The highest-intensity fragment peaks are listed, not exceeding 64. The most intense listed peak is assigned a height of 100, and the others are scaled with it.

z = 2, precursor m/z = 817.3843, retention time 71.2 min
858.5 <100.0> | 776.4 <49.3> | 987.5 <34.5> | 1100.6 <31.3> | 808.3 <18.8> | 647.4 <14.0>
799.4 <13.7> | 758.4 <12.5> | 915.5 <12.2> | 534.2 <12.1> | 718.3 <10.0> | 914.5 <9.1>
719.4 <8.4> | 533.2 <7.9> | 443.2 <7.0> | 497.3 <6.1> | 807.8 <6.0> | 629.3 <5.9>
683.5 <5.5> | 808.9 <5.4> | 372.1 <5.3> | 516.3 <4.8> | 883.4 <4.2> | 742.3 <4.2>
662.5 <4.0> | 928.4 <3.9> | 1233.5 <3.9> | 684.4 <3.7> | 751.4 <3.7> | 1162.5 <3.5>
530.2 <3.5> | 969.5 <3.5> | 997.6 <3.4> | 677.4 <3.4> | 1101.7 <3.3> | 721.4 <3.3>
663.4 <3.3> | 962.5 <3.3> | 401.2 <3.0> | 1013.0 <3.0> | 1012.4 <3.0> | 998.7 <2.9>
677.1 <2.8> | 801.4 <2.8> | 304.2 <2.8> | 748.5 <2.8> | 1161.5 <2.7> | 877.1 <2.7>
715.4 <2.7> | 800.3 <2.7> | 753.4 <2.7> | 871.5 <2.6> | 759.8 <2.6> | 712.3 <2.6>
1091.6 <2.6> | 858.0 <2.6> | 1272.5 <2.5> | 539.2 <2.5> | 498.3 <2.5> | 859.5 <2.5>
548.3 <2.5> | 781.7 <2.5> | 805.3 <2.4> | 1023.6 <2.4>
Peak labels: 304.2 y2+ | 401.2 y3-H2O+ | 533.2 y4+ | 534.2 b5+ | 629.3 b6-H2O+ | 647.4 b6+ | 758.4 b7-H2O+ | 776.4 b7+ | 808.3 prec-H2O++ | 858.5 y7+ | 859.5 y7+ isotope | 969.5 y8-H2O+ | 987.5 y8+ | 1100.6 y9+ | 1272.5 y11+
Candidate sequences:
1) FVDTALEPEVNDER (strong)
Chemical formula: C70H108N18O27 | Monoisotopic mass: 1632.7631 Da | Explained intensity: 59% | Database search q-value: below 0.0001 | Protein match: Uncharacterized protein (AB1Y20_004540, A0AB34IWI0) | Taxon: Prymnesium parvum | Measured neutral mass: 1632.754 Da

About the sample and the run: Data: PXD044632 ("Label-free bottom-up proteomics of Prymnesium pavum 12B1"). The sample was obtained from Prymnesium parvum. The sample: strain: 12B1; material: lyophilized cell pellet; extract: tryptic peptides (urea/SDS lysate). The protease here was trypsin. Acquisition details: instrument Orbitrap Fusion, fragmentation CID. Fragment masses are of low resolution, good to about 0.5 m/z.